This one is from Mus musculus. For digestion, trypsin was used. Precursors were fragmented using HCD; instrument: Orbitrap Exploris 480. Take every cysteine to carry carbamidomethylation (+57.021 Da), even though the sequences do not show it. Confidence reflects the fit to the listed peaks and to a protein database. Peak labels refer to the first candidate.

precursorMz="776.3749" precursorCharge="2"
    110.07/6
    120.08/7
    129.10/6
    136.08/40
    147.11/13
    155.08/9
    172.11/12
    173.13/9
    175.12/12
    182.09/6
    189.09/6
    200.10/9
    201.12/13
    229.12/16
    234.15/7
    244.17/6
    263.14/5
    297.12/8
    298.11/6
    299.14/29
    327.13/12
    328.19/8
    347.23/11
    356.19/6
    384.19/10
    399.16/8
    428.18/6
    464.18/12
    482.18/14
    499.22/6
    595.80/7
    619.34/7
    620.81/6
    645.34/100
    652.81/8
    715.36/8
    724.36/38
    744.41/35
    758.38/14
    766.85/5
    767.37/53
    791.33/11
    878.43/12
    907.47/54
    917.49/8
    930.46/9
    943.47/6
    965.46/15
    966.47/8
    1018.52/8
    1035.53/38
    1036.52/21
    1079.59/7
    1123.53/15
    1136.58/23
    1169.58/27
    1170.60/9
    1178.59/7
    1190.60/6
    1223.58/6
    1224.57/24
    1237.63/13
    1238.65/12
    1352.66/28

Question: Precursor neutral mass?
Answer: The neutral mass is 1550.735 Da, from (m/z − 1.00728) × 2.

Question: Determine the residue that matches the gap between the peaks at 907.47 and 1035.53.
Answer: The peaks are 128.06 apart, matching glutamine (Q) with residue mass 128.06.

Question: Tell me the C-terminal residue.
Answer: The residue is arginine (R).

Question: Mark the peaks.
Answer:
- y1, 175.12
- y5, 645.34
- y6, 744.41
- y7, 907.47
- y8, 1035.53
- y9, 1136.58
- y10, 1237.63
- y11, 1352.66
- b2, 200.10
- b2-H2O, 182.09
- b3-H2O, 297.12
- b3-NH3, 298.11
- b4-NH3, 399.16
- b5-H2O, 499.22
- b7-NH3, 791.33
- a2, 172.11
- p-H2O(2+), 767.37
- internal-YV, 263.14
- imm(Y), 136.08

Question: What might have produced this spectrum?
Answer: QADTTQYVPMLER
Posterior probability: 0.99